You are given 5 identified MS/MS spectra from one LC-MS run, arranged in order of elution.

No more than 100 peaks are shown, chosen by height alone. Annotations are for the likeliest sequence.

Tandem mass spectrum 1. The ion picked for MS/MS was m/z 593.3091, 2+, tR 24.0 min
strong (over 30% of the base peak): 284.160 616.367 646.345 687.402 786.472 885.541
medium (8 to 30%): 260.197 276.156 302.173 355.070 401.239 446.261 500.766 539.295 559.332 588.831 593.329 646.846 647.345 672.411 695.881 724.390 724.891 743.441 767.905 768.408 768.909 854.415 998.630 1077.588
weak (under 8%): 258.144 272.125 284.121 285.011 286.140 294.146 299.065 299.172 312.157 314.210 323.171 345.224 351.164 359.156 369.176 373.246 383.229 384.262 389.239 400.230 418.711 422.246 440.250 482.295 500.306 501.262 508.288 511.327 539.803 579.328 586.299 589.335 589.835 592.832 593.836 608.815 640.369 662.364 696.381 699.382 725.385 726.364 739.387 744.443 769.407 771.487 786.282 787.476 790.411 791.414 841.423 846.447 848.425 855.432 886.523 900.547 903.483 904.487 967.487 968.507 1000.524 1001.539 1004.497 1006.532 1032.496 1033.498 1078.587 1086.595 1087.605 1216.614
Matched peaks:
- y3 +GLR, 345.224
- y4 +Y, 508.288
- y5 +A, 579.328
- y6 +M(ox), 726.364
- y7 +Q, 854.415
- y8 +L, 967.487
- y6-CH4SO, 662.364
Ranking:
1) AFLQM(ox)AYGLR: highly likely
Modified residues: oxidation on M5; Precursor mass error: +2.0 ppm
Likely also present: STIVVAGIGIEK/2 at m/z 593.86, with y2 276.156, b3 302.173, y3 389.239, b4 401.239, y4 446.261, b5 500.306, y6 616.367, y7 687.402, y8 786.472, y9 885.541, y10 998.630

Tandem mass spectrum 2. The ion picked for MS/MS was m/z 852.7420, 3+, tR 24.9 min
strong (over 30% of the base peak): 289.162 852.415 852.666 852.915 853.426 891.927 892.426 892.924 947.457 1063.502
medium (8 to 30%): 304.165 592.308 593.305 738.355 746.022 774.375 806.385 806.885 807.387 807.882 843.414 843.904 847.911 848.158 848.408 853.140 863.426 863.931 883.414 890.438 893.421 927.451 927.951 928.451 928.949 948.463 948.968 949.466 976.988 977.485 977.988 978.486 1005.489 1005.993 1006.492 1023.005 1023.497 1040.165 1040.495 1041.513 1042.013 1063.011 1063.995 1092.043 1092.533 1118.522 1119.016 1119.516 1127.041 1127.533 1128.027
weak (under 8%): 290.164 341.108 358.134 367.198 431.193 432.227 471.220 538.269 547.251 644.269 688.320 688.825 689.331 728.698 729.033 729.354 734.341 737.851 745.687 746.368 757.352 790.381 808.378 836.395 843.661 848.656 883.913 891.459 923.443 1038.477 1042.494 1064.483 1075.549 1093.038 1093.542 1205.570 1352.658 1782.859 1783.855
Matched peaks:
- y3 +GYK, 367.198
- y5 +PQ, 592.308
- y8 +PSN, 890.438
- y9 +G, 947.457
- y10 +K, 1075.549
- y12 +YN, 1352.658
- y13++ +D, 734.341
- y15++ +AF, 843.414
- y16 +P, 1782.859
- y16++, 891.927
- y18++ +NL, 1005.489
- y19++ +D, 1063.011
- y20++ +Q, 1127.041
- b3 +FGV, 304.165
- b4 +Q, 432.227
- b5 +D, 547.251
- b7 +NL, 774.375
- b22++, 1205.570
- y6-NH3, 689.331
- y16-NH3++, 883.414
- y20-NH3++, 1118.522
- b6-NH3, 644.269
- b7-NH3, 757.352
- internal-QDN, 358.134
- internal-PAFD, 431.193
- internal-QDNL, 471.220
- y16-NH3++ 13C, 883.913
- y16++ 13C, 892.426
- y16++ 13C2, 892.924
- y16++ 13C3, 893.421
- y9 13C, 948.463
- y9 13C2, 949.466
- y18++ 13C, 1005.993
- y18++ 13C2, 1006.492
- y20-NH3++ 13C, 1119.016
- y20-NH3++ 13C2, 1119.516
- y20++ 13C, 1127.533
- y20++ 13C2, 1128.027
- y16 13C, 1783.855
Ranking:
1) FGVQDNLPAFDYNKGPSNPQGYK: almost certain
Modified residues: none; Precursor mass error: -1.5 ppm

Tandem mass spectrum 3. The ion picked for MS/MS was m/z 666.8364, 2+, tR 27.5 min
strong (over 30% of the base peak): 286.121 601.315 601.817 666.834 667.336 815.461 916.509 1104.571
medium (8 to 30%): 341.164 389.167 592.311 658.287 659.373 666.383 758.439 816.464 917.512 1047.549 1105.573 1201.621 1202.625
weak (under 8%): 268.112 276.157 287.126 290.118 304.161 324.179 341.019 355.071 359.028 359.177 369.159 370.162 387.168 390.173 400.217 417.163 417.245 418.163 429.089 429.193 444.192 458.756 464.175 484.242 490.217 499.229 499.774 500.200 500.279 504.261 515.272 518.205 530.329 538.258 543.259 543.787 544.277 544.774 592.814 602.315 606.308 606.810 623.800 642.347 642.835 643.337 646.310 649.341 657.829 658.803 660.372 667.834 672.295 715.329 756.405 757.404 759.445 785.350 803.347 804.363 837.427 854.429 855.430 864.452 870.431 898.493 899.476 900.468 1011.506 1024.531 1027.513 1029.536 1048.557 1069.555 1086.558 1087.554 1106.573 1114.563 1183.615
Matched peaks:
- y2 +ER, 304.161
- y3 +L, 417.245
- y4 +L, 530.329
- y5 +E, 659.373
- y6 +V, 758.439
- y7 +G, 815.461
- y8 +T, 916.509
- y8++, 458.756
- y9 +M, 1047.549
- y10 +G, 1104.571
- y11 +P, 1201.621
- y11++, 601.315
- b3 +MPG, 286.121
- b4 +M, 417.163
- b5 +T, 518.205
- b8 +GVE, 803.347
- y3-NH3, 400.217
- y5-NH3, 642.347
- y8-H2O, 898.493
- y8-NH3, 899.476
- y9-H2O, 1029.536
- y9-H2O++, 515.272
- y10-H2O, 1086.558
- y10-H2O++, 543.787
- y10-NH3++, 544.277
- y11-H2O, 1183.615
- y11-H2O++, 592.311
- b3-H2O, 268.112
- b5-H2O, 500.200
- b10-H2O, 1011.506
- a4, 389.167
- a5, 490.217
- precursor-H2O++, 657.829
- precursor++, 666.834
- internal-GMT, 290.118
- internal-PGMT, 387.168
- internal-PGMTG, 444.192
- internal-PGMTGV, 543.259
- b3 13C, 287.126
- a4 13C, 390.173
- b4 13C, 418.163
- y10-NH3++ 13C, 544.774
- y11-H2O++ 13C, 592.814
- y11++ 13C, 601.817
- y11++ 13C2, 602.315
- y5 13C, 660.372
- precursor++ 13C, 667.336
- precursor++ 13C2, 667.834
- y6 13C, 759.445
- y7 13C, 816.464
- y8 13C, 917.512
- y9 13C, 1048.557
- y10-H2O 13C, 1087.554
- y10 13C, 1105.573
- y10 13C2, 1106.573
- y11 13C, 1202.625
Ranking:
1) MPGMTGVELLER: almost certain
Modified residues: none; Precursor mass error: +0.4 ppm

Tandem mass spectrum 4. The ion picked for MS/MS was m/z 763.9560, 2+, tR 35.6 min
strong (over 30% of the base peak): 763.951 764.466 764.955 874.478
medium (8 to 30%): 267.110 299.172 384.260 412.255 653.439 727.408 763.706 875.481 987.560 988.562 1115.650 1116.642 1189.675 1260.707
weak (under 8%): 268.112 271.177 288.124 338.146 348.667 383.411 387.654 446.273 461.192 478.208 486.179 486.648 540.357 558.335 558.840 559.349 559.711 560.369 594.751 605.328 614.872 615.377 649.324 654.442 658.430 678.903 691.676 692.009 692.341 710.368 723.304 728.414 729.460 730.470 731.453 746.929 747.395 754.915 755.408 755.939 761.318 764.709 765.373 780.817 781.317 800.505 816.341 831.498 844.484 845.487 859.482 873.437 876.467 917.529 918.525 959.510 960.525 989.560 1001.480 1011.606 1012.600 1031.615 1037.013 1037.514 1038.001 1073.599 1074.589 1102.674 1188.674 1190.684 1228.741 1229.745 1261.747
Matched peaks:
- y7, 727.408
- y8 +F, 874.478
- y9 +I, 987.560
- y10 +K, 1115.650
- y10++, 558.335
- y11 +L, 1228.741
- y11++, 614.872
- y13++ +GA, 678.903
- b4, 299.172
- b5 +L, 412.255
- b6 +K, 540.357
- b7 +I, 653.439
- b8 +F, 800.505
- a4, 271.177
- a5, 384.260
- precursor++, 763.951
- y10++ 13C, 558.840
- b7 13C, 654.442
- y7 13C, 728.414
- y8 13C, 875.481
- y9 13C, 988.562
- y9 13C2, 989.560
- y11 13C, 1229.745
Ranking:
1) GLGALKIFPLVAGDR: highly likely
Modified residues: none; Precursor mass error: -0.4 ppm

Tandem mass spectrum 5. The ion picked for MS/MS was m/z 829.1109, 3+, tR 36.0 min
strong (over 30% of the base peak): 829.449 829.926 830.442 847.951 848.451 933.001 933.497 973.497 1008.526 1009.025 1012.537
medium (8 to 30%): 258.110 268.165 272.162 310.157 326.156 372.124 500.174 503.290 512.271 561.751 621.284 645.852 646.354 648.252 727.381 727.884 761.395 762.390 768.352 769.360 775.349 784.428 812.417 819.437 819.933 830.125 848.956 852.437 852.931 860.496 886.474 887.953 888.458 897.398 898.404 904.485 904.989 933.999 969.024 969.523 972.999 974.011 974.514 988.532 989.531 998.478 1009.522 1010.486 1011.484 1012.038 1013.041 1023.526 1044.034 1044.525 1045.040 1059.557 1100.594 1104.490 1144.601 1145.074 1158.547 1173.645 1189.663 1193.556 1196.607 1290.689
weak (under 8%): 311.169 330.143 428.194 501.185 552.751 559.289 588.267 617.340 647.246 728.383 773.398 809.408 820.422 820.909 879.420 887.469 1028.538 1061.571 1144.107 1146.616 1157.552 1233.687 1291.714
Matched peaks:
- y7, 761.395
- y10 +AGV, 988.532
- y11 +A, 1059.557
- y12 +H, 1196.607
- y15++ +TFT, 773.398
- y17++ +SA, 852.437
- y18++ +A, 887.953
- y20++ +GL, 972.999
- y21++ +A, 1008.526
- y22++ +A, 1044.034
- y23++ +L, 1100.594
- y24++ +S, 1144.107
- y3-NH3, 330.143
- y18-NH3++, 879.420
- b3-H2O, 268.165
- y17++ 13C, 852.931
- y18++ 13C, 888.458
- y20++ 13C, 973.497
- y10 13C, 989.531
- y21++ 13C, 1009.025
- y21++ 13C2, 1009.522
- y24++ 13C, 1144.601
Ranking:
1) VVSLAAGLASATFTHAAGVPAVFDGR: highly likely
Modified residues: none; Precursor mass error: -0.7 ppm

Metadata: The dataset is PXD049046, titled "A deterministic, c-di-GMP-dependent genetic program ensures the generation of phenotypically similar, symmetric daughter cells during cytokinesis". This sample is of Myxococcus xanthus origin. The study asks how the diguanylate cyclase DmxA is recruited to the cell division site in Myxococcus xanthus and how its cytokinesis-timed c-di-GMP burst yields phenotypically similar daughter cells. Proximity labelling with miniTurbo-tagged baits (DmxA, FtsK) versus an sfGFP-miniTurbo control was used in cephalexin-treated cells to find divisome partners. Experimental condition: material: cells; treatment: biotin 100 µM and cephalexin 35 µg/ml; time: 4 h; medium: 1% CTT liquid medium; extract: streptavidin enrichment of biotinylated proteins, on-bead tryptic digest. Peptides were generated by digestion with trypsin. Acquired on Orbitrap Exploris 480 with HCD.